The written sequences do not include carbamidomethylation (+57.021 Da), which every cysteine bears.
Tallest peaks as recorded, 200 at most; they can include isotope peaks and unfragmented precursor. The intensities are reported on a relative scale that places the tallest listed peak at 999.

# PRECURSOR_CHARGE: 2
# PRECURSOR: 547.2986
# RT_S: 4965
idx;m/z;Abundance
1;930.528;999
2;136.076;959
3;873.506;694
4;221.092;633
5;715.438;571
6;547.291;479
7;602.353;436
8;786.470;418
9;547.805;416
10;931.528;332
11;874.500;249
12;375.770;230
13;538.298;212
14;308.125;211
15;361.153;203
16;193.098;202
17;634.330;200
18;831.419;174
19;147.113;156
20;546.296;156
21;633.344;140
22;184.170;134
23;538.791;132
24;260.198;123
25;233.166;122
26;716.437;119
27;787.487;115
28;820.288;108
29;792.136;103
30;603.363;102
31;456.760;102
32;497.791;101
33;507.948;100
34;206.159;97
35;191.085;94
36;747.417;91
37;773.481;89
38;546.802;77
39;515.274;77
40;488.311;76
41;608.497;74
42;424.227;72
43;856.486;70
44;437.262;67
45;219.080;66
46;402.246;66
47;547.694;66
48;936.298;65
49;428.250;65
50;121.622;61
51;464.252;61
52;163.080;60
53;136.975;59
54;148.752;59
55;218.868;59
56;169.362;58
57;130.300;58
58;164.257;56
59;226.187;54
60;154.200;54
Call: YGSALNK(+100.02)IK
Probability: 98%
Modifications: succinylation on K7 | Elemental formula: C49H80N12O16 | Monoisotopic mass: 1092.5815 Da | Precursor error: +1.0 ppm | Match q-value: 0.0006 | Protein match: Aconitate hydratase, mitochondrial (ACO1, P19414) | Position in protein: 765-773 | Protein's organism: Saccharomyces cerevisiae | Neutral mass: 1092.583 Da | Residues whose order the peaks leave open: none
Peaks accounted for: 147.113 [y1] | 260.198 [y2] | 488.311 [y3] | 602.353 [y4] | 715.438 [y5] | 786.470 [y6] | 873.506 [y7] | 437.262 [y7²⁺] | 930.528 [y8] | 221.092 [b2] | 308.125 [b3] | 856.486 [y7-NH3] | 428.250 [y7-H2O²⁺] | 456.760 [y8-H2O²⁺] | 361.153 [b4-H2O] | 193.098 [a2] | 538.298 [precursor-H2O²⁺] | 538.791 [precursor-NH3²⁺] | 136.076 [immonium Y] | 716.437 [y5 isotope] | 931.528 [y8 isotope]

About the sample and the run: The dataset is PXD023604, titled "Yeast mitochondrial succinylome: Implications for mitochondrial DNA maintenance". Taxonomy: Saccharomyces cerevisiae. The study maps lysine succinylation of proteins in purified mitochondria of Saccharomyces cerevisiae. Mitoplasts from wild type and an LSC1 deletion strain (succinyl-CoA ligase subunit) were analysed in biological triplicates, with anti-succinyllysine enrichment and a protein background aliquot. Sample details: material: mitochondria (mitoplasts); genotype: wild type; extract: anti-succinyllysine enrichment. Digestion: trypsin. Acquired on LTQ Orbitrap Elite with HCD.